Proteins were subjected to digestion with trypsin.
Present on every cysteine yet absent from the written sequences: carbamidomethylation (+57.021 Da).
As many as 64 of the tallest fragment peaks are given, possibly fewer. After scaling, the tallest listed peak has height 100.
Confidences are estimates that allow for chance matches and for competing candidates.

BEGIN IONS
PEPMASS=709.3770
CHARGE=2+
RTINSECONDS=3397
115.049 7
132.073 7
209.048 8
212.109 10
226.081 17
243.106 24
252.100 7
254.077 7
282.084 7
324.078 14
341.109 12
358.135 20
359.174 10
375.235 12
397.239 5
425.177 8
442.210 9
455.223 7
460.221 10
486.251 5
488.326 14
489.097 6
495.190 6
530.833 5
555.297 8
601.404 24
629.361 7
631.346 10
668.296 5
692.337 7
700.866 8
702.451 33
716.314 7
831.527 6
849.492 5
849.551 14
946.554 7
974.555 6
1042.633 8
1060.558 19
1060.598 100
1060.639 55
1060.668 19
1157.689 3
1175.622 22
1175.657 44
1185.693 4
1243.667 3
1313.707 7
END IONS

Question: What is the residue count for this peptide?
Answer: The peptide has 12 residues.

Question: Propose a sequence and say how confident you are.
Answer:
  NQDPNFTLLSIR - 0.99

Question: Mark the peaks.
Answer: 1060.60 is y9, 1175.66 is y10, 702.45 is y6, 601.40 is y5, 243.11 is b2, 358.14 is b3, 226.08 is b2-NH3, 488.33 is y4, 341.11 is b3-NH3, 375.24 is y3, 359.17 is internal PNF, 460.22 is internal PNFT, 700.87 is parent-NH3++, 716.31 is b6, 946.55 is y8-NH3

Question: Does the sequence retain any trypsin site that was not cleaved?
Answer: No site was missed.

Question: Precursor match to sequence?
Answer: The m/z should be 709.3753 in theory, so the error is +2.3 ppm.